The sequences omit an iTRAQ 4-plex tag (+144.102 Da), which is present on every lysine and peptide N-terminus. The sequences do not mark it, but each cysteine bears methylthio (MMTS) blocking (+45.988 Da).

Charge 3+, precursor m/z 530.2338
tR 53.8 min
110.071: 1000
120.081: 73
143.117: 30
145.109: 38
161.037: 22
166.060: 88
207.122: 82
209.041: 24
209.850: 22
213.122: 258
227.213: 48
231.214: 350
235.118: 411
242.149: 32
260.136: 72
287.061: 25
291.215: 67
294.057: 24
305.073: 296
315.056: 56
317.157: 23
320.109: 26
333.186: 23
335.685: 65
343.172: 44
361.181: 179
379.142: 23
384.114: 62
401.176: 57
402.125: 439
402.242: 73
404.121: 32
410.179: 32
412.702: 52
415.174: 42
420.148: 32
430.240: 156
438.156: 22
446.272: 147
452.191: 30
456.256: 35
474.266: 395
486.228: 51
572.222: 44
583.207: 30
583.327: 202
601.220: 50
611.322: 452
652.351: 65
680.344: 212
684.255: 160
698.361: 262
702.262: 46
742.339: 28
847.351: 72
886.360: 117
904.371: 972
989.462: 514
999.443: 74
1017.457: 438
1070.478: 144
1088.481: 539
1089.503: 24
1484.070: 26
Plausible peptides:
#1 DTLHSCGLAVPHC	99%
Mods: only the fixed ones | Formula: C62[13C]3H105N18[15N]O19S4 | Mass error: +0.5 ppm | Share of listed intensity explained: 78% | Bond coverage: 11 of 12 | From protein: Bifunctional inhibitor/plant lipid transfer protein/seed storage helical domain-containing protein (TRITD_5Bv1G244110, A0A9R1ATY2) | Protein positions: 86-98
Peaks accounted for:
305.073  y2+
402.125  y3+
572.222  y5+
742.339  y7+
260.136  b1+
361.181  b2+
474.266  b3+
611.322  b4+
698.361  b5+
847.351  b6+
904.371  b7+
1017.457  b8+
1088.481  b9+
287.061  y2-H2O+
384.114  y3-H2O+
343.172  b2-H2O+
456.256  b3-H2O+
680.344  b5-H2O+
415.174  b6-H2O++
886.360  b7-H2O+
999.443  b8-H2O+
1070.478  b9-H2O+
333.186  a2+
446.272  a3+
583.327  a4+
989.462  a8+
207.122  internal PH-CO
235.118  internal PH
242.149  internal GLA
294.057  internal SCG
320.109  internal CGL
110.071  immonium H
145.109  tag ion

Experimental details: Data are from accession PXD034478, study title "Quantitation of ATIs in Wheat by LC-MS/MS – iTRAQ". Species in the dataset: Triticum aestivum and Triticum turgidum subsp. durum. The protein sample was treated with trypsin for digestion. Source instrument: Q Exactive HF.